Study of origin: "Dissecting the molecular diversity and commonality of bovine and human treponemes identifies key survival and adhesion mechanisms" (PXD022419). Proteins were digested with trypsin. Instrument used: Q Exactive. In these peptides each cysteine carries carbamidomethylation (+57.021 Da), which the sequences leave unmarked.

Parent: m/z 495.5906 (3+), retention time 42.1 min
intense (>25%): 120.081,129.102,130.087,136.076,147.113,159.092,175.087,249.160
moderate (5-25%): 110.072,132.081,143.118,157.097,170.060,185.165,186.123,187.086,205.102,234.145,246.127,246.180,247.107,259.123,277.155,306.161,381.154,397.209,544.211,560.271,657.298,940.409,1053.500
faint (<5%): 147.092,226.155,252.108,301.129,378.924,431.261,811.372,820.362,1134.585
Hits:
1. FWQYNGKDVTVK (weak)
Neutral mass: 1483.750 Da
Assignments: 120.081 Imm-F; 129.102 y1-H2O; 130.087 y1-NH3; 136.076 Imm-Y; 147.113 y1; 159.092 Imm-W; 186.123 internal GK; 246.180 y2; 306.161 a2; 1134.585 y10-NH3
Likely co-fragmented peptide: VGIYLENHYYSK, 3+, precursor 495.92. Ions: 157.097 b2; 234.145 y2; 397.209 y3; 560.271 y4; 811.372 y6; 1053.500 y8